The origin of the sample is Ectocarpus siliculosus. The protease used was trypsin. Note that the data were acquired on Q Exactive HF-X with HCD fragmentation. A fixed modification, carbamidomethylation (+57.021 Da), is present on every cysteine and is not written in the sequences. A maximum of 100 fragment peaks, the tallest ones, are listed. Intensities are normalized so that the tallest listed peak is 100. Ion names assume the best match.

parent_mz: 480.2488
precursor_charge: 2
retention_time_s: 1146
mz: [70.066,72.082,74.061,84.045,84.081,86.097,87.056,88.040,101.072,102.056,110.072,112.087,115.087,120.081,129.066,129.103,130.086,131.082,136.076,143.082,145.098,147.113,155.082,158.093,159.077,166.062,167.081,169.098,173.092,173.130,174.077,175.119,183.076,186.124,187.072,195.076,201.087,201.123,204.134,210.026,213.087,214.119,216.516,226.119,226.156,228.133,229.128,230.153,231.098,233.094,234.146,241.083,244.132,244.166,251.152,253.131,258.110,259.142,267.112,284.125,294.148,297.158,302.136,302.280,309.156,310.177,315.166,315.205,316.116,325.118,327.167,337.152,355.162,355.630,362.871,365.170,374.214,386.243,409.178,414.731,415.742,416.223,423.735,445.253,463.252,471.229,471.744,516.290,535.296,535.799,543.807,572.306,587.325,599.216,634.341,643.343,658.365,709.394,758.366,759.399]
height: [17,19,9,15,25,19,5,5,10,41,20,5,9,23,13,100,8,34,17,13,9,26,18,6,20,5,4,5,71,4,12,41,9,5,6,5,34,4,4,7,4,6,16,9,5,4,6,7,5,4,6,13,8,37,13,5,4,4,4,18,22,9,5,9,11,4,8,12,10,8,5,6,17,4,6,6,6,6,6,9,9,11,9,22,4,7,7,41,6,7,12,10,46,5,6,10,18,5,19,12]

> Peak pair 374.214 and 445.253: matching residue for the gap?
A gap of 71.039 fits alanine (A), residue mass 71.037.

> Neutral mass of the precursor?
958.483 Da, i.e. (m/z − 1.00728) × 2.

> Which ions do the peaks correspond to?
y1+ 175.12, y3+ 374.21, y4+ 445.25, y5+ 516.29, y6+ 587.33, y7+ 658.37, b2+ 201.09, b3+ 302.14, y1-NH3+ 158.09, y2-NH3+ 229.13, b2-H2O+ 183.08, b3-H2O+ 284.13, b4-H2O+ 355.16, a1+ 102.06, a2+ 173.09, parent-NH3++ 471.74, AAA internal 214.12, ATA-H2O internal 226.12, ATA internal 244.13, ATAA internal 315.17, T immonium 74.06, E-H2O immonium 84.05, Q immonium 101.07, R-NH3 immonium 112.09

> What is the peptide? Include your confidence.
EATAAAAQAR [99%]
Another precursor seems to contribute: AEDAGEAAPK, 2+, precursor 479.73. Ions: y1+ 147.11, y2+ 244.17, y3+ 315.21, b3+ 316.12, y4+ 386.24, y6+ 572.31, y7+ 643.34, y8+ 758.37